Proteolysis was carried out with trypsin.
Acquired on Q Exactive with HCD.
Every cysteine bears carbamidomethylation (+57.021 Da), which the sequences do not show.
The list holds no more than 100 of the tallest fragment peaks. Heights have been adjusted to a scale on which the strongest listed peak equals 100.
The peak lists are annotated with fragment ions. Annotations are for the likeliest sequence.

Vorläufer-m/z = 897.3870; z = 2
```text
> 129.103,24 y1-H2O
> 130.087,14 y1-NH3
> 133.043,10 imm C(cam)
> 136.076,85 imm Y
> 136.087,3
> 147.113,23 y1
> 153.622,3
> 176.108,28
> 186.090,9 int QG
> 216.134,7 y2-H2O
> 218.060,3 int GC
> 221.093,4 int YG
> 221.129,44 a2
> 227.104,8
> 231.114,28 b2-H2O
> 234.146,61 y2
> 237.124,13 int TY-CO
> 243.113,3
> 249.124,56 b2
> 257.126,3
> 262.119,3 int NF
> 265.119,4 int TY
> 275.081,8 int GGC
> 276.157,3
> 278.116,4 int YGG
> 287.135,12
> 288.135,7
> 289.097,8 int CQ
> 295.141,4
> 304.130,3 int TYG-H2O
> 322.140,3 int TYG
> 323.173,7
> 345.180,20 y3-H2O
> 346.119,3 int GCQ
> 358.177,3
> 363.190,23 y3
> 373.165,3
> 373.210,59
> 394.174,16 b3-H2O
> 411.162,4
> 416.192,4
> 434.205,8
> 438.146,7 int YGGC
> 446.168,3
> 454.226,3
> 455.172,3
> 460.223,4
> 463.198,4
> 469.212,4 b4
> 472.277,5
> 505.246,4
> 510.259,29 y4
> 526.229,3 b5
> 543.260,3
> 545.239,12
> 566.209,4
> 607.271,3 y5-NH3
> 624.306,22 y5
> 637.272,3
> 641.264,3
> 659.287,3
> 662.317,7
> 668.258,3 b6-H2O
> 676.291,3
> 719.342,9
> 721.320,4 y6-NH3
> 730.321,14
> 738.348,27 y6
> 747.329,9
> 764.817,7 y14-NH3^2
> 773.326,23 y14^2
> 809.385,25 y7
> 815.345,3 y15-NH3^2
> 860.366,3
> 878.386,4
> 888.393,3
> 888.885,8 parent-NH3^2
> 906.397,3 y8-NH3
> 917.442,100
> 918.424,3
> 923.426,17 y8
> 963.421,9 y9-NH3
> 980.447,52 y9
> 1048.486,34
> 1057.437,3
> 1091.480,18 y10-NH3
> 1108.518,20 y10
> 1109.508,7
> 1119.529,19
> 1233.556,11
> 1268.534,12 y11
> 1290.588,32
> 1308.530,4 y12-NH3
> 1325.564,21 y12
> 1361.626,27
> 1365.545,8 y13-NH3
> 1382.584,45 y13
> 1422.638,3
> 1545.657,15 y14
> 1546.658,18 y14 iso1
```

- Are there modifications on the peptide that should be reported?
  The answer is no.

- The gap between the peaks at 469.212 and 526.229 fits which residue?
  Gap 57.017: glycine (G), residue mass 57.021.

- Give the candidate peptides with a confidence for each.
  FTYGGCQGNANNFESK, very strong

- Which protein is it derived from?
  BPTI/Kunitz inhibitor domain-containing protein (NEMVEDRAFT_v1g113638, A7SCV3), residues 43 to 58; it is shared, with other genes numbering 1.

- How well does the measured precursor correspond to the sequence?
  The computed m/z is 897.3810; the error is therefore +6.7 ppm.

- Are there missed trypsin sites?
  Missed cleavages: none.